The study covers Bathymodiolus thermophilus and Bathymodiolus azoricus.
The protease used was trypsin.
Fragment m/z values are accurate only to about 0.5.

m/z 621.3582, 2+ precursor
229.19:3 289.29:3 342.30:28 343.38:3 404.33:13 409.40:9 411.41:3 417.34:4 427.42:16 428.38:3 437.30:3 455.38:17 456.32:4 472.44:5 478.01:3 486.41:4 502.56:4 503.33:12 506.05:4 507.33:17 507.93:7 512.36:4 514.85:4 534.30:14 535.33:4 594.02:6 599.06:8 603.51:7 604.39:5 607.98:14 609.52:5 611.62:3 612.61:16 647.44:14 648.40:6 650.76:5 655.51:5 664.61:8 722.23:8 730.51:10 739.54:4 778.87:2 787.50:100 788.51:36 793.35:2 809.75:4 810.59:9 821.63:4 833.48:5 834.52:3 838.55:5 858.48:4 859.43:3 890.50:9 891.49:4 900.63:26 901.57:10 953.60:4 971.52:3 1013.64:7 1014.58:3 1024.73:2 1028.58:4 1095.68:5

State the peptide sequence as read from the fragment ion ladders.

Given a precursor m/z of 621.3582 and a charge of 2+, the neutral mass equals 1240.702 Da.

The y ladder begins at 19.018 (water plus a proton) and is read from the C-terminus:
y? 289.29: +270.27 = tentatively N + R, order unknown
y? 404.33: +115.04 = D
y? 503.33: +99.00 = V
y? 730.51: +227.18 = tentatively A + R, or K/Q + V, or L/I + N, order unknown
y? 787.50: +56.99 = G
y? 900.63: +113.13 = L/I
y? 1013.64: +113.01 = L/I
From the last y ion to the intact peptide (MH+): 228.07 = tentatively D + L/I, or E + V, or M + P, or N + N, order unknown

b-ion series, N-terminus onward, starting at 1.007 (a proton):
b2 229.19: +228.18 = tentatively D + L/I, or E + V, or M + P, or N + N, order unknown
b3 342.30: +113.11 = L/I
b4 455.38: +113.08 = L/I
b5 512.36: +56.98 = G
b7 739.54: +227.18 = tentatively A + R, or K/Q + V, or L/I + N, order unknown
b8 838.55: +99.01 = V
b9 953.60: +115.05 = D
b10 1024.73: +71.13 = A
b11 1095.68: +70.95 = A
End of the b ladder to MH+ - H2O: 128.02 = K/Q

So far the sequence reads (228.18 Da)LLG(227.18 Da)VDAA(K/Q), with masses in place of the unread parts. Read L as L or I.

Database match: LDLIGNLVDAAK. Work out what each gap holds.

LD weighs 228.111, for the gap of 228.18.
NL weighs 227.127, for the gap of 227.18.
Total: 1240.703 Da calculated, 1240.702 Da from the precursor.

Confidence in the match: high, 99%
Peak annotations: 787.50 y8+, 788.51 y8+ isotope, 342.30 b3+, 900.63 y9+, 507.33 y10++, 455.38 b4+, 612.61 parent-H2O++, 427.42 a4+, 404.33 y4+, 503.33 y5+, 730.51 y7+, 901.57 y9+ isotope, 810.59 a8+, 1013.64 y10+, 1095.68 b11+, 838.55 b8+, 486.41 y5-NH3+, 512.36 b5+, 821.63 b8-NH3+, 953.60 b9+, 739.54 b7+, 456.32 b4+ isotope, 289.29 y3+, 229.19 b2+, 437.30 b4-H2O+, 1014.58 y10+ isotope, 1024.73 b10+